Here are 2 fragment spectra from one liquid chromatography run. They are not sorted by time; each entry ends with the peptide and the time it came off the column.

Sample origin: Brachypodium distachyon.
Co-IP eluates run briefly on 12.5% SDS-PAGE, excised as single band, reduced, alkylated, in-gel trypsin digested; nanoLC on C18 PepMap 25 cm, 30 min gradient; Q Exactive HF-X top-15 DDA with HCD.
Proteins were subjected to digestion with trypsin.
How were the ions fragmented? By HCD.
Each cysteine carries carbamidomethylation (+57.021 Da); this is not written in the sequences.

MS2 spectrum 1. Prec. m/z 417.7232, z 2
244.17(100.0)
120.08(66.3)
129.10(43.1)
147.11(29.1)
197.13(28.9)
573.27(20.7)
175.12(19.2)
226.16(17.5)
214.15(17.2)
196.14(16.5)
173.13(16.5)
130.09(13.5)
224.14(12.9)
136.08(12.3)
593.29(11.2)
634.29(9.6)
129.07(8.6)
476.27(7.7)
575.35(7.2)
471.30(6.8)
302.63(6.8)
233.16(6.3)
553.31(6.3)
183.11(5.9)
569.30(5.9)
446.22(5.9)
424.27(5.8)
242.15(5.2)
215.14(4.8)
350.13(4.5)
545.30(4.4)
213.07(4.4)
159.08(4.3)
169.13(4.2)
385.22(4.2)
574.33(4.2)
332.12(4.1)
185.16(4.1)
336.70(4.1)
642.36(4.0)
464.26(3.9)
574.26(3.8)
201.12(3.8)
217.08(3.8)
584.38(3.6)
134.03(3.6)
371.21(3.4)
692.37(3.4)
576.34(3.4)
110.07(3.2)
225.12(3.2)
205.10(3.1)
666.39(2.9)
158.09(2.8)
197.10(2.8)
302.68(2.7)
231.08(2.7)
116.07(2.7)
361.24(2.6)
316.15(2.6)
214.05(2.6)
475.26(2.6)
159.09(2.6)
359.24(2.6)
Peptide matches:
* QIFSDPK (0.95)
Peak assignments: 244.17 [y2], 120.08 [immonium F], 129.10 [y1-H2O], 147.11 [y1], 573.27 [b5-H2O], 226.16 [y2-H2O], 214.15 [a2], 130.09 [y1-NH3], 224.14 [b2-H2O], 593.29 [y5], 446.22 [y4], 242.15 [b2], 350.13 [FSD internal], 332.12 [FSD-H2O internal], 574.26 [b5-NH3], 371.21 [b3-H2O], 225.12 [b2-NH3]
Eluted at 9.5 min

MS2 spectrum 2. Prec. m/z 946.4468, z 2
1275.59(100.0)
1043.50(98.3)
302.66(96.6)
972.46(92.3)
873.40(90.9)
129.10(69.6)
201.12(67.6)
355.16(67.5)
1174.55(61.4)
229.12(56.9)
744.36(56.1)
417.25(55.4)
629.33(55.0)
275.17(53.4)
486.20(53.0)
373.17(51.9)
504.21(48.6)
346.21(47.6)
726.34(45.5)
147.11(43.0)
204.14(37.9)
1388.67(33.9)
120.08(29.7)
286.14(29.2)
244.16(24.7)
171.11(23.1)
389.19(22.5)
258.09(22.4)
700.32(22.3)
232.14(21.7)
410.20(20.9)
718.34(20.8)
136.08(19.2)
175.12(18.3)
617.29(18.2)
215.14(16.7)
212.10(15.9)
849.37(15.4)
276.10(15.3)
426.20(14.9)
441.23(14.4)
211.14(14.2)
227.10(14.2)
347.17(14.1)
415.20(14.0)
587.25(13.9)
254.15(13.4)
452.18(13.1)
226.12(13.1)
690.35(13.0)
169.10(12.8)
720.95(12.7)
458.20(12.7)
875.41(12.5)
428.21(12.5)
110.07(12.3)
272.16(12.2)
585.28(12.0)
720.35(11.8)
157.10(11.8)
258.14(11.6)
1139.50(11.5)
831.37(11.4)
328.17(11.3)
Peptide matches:
* DLGSMLTMAVES[Formyl]PDAAAGK (0.90)
Peak assignments: 1275.59 [y13], 1043.50 [y11], 972.46 [y10], 873.40 [y9], 129.10 [y1-H2O], 201.12 [a2], 355.16 [b4-H2O], 1174.55 [y12], 229.12 [b2], 744.36 [y8], 417.25 [y5], 629.33 [y7], 275.17 [y3], 486.20 [b5-H2O], 373.17 [b4], 504.21 [b5], 346.21 [y4], 726.34 [y8-H2O], 147.11 [y1], 204.14 [y2], 1388.67 [y14], 286.14 [b3], 171.11 [LG internal], 389.19 [LGSM internal], 258.09 [GSM-H2O internal], 700.32 [b7-H2O], 718.34 [b7], 617.29 [b6], 215.14 [LT internal], 849.37 [b8], 276.10 [GSM internal], 426.20 [PDAAA internal], 690.35 [a7], 258.14 [a3], 831.37 [b8-H2O]
Eluted at 29.3 min